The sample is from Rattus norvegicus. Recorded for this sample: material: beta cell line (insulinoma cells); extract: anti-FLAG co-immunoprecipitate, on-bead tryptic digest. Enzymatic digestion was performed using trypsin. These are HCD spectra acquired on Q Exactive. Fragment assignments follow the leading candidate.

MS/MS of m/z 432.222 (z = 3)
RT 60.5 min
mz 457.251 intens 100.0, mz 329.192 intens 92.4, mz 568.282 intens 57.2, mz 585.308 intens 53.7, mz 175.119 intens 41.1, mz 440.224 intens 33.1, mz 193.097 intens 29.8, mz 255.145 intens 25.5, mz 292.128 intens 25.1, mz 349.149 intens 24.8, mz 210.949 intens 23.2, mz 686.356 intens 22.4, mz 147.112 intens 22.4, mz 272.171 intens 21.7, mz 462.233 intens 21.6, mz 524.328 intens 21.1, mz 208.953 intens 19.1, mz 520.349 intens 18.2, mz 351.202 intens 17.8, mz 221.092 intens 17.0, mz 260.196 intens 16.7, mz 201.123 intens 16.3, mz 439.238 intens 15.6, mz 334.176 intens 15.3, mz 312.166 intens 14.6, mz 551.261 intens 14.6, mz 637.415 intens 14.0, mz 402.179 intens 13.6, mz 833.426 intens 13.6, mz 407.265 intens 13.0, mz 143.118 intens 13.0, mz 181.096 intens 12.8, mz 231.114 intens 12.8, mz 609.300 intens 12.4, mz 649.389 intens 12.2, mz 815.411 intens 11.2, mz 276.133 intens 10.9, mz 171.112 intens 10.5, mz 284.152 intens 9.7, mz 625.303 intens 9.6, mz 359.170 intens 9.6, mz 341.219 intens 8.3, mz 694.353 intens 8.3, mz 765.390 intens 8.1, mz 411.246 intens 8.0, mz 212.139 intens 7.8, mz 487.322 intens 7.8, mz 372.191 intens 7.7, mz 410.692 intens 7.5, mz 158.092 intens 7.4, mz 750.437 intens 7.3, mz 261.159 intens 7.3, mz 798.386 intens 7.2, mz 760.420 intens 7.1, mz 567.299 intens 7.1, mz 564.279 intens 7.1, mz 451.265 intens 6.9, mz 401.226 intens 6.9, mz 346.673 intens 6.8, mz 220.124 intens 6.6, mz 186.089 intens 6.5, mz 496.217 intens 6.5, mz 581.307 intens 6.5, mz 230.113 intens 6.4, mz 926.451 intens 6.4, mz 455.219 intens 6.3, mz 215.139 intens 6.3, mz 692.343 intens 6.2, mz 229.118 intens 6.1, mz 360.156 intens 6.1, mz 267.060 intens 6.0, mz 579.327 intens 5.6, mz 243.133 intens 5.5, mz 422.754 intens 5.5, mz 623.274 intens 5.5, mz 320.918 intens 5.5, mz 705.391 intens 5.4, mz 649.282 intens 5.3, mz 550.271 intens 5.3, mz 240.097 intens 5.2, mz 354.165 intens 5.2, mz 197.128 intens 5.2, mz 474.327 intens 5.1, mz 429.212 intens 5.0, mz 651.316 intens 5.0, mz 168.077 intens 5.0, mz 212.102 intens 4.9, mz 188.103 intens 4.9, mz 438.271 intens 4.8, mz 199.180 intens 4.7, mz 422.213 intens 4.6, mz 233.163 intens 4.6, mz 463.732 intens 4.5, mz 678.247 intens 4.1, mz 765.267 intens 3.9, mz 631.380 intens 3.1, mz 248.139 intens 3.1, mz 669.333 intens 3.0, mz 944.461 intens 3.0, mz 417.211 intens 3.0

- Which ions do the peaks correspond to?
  {"y1 +R": 175.12, "y2 +P": 272.17, "y3 +G": 329.19, "y4 +Q": 457.25, "y5 +Q": 585.31, "y6 +T": 686.36, "y7 +F": 833.43, "y7(2+)": 417.21, "b2 +LG": 171.11, "b3 +Y": 334.18, "b4 +Q": 462.23, "b5 +F": 609.30, "y1-NH3": 158.09, "y2-NH3": 255.15, "y3-NH3": 312.17, "y4-H2O": 439.24, "y4-NH3": 440.22, "y5-NH3": 568.28, "y6-NH3": 669.33, "y7-H2O": 815.41, "y8-NH3": 944.46, "b6-H2O": 692.34, "a2": 143.12, "a5": 581.31, "internal GY-CO": 193.10, "internal TQ-H2O": 212.10, "internal GY": 221.09, "internal TQ": 230.11, "internal QF-CO": 248.14, "internal QF": 276.13, "internal YQ": 292.13, "internal GYQ": 349.15, "internal GYQF": 496.22}

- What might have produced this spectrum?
  LGYQFTQQGPR (confidence 0.99)